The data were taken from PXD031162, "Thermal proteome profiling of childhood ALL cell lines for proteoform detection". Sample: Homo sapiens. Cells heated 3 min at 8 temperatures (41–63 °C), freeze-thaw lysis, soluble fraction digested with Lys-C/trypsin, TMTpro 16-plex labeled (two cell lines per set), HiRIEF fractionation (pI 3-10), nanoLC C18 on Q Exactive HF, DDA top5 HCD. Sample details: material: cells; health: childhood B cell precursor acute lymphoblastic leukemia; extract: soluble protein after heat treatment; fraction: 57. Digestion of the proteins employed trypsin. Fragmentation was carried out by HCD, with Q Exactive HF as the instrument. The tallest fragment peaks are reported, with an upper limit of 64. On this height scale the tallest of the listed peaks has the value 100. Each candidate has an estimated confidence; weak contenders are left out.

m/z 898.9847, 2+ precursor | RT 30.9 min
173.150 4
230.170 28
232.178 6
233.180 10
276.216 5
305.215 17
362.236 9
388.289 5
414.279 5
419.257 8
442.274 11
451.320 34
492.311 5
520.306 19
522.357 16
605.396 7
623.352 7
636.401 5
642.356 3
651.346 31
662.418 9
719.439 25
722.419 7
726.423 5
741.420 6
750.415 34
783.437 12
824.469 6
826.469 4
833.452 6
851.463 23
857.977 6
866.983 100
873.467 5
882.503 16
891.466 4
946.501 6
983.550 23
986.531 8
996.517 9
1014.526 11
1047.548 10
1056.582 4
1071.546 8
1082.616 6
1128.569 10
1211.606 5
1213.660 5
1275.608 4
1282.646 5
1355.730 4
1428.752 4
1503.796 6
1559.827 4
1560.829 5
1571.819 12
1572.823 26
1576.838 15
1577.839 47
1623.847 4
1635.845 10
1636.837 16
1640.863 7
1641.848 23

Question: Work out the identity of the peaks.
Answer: 305.215 -> intact tag, 362.236 -> b1, 419.257 -> b2, 451.320 -> y1, 492.311 -> a3, 520.306 -> b3, 522.357 -> y2, 605.396 -> y3-CH4SO, 623.352 -> a4, 651.346 -> b4, 662.418 -> y4-CH4SO, 719.439 -> y5-CH4SO, 722.419 -> a5, 750.415 -> b5, 783.437 -> y5, 833.452 -> b6-H2O, 851.463 -> b6, 866.983 -> prec-CH4SO++, 882.503 -> y6-CH4SO, 946.501 -> y6, 983.550 -> y7-CH4SO, 986.531 -> a7, 996.517 -> b7-H2O, 1014.526 -> b7, 1047.548 -> y7, 1071.546 -> b8, 1082.616 -> y8-CH4SO, 1128.569 -> b9, 1211.606 -> b10-CH4SO, 1213.660 -> y9-CH4SO, 1275.608 -> b10, 1282.646 -> b11-CH4SO

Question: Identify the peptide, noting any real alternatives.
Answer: (tmtpro)-GGTMVTYGGM(ox)AK(tmtpro)
Chance of being right: 99%

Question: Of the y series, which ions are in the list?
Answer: y1, y2, y5, y6 and y7.